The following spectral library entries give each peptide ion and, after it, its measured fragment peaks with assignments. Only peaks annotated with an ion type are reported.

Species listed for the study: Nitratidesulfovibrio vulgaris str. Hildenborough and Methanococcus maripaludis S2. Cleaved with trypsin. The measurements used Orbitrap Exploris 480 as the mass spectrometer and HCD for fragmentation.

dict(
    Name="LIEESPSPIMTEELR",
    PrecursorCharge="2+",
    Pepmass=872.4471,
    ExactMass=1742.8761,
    mass_to_charge=[1517.719,1499.711,1388.676,1370.663,1259.633,1172.600,1155.587,1154.583,1075.549,988.516,891.462,863.443,778.379,647.338,630.321,621.314,586.804,572.293,554.283,546.290,544.301,538.274,494.761,485.262,459.209,457.268,417.247,372.177,356.219,346.125,328.115,288.204,259.093,243.135,241.083,227.176,217.082,199.181,185.093,175.119,157.098,102.055],
    rel_int=[17.2,3.1,16.2,2.6,33.2,100.0,1.9,1.8,10.9,28.7,2.4,2.9,12.5,8.4,6.5,2.4,10.9,5.6,2.7,3.1,3.3,1.8,8.5,6.7,5.3,2.3,2.1,3.9,10.6,10.9,8.7,3.7,7.3,4.6,3.1,21.4,1.5,31.1,3.6,3.2,2.2,1.4],
    ion=["y13","y13-H2O","y12","y12-H2O","y11","y10","y10-H2O M+1","y10-H2O","y9","y8","y7","parent-H2O++","y6","y5","y11++","y11-H2O++","y10++","b5","b5-H2O","y4","a5","y9++","y8++","b4","IEES internal","a4","y3","IEE internal","b3","EES internal","EES-H2O internal","y2","EE internal","IE internal","EE-H2O internal","b2","ES internal","a2","SP internal","y1","SP-CO internal","immonium E"]
)
Certainty: 99%

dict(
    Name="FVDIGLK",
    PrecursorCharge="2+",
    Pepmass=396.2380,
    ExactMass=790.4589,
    mass_to_charge=[644.399,545.330,528.304,527.319,430.303,399.225,385.208,362.170,317.219,286.140,260.197,247.144,242.188,229.118,219.150,201.123,147.113,130.087,129.102,120.081],
    rel_int=[36.7,75.6,2.9,1.6,23.1,3.8,3.0,4.2,17.6,16.9,4.8,8.1,1.0,2.7,58.1,3.1,10.1,3.7,5.2,100.0],
    ion=["y6","y5","y5-NH3","y5-H2O","y4","DIGL internal","VDIG internal","b3","y3","DIG internal","y2","b2","y2-H2O","DI internal","a2","DI-CO internal","y1","y1-NH3","y1-H2O","immonium F"]
)
Certainty: 99%

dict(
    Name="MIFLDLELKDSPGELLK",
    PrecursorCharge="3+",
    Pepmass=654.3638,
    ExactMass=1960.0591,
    mass_to_charge=[1457.782,1456.787,1228.675,1099.640,986.555,915.525,858.977,858.462,850.463,849.980,840.451,785.440,743.433,728.899,671.386,656.405,614.847,605.838,489.271,471.246,392.203,376.187,373.282,358.163,261.161,260.198,245.133,243.136,242.186,233.165,217.137,147.113,130.087,129.102,120.081,104.053],
    rel_int=[4.6,3.8,7.4,12.2,15.2,13.2,64.3,16.6,1.8,3.8,3.6,20.7,10.5,16.3,11.5,8.2,1.7,2.5,5.1,5.5,3.9,12.7,5.1,4.2,5.4,6.3,21.6,2.1,1.8,10.5,100.0,8.8,3.5,7.5,9.5,18.5],
    ion=["y13 M+1","y13","y11","y10","y9","y16++","y15++","y8","y15-NH3++","y15-H2O++","y8-H2O","y14++","y7","y13++","y12++","y6","y11++","y11-H2O++","IFLD internal","LDLE internal","b3","FLD internal","y3","DLE internal","IF internal","y2","b2","LE internal","y2-H2O","IF-CO internal","a2","y1","y1-NH3","y1-H2O","immonium F","immonium M"]
)
Certainty: 99%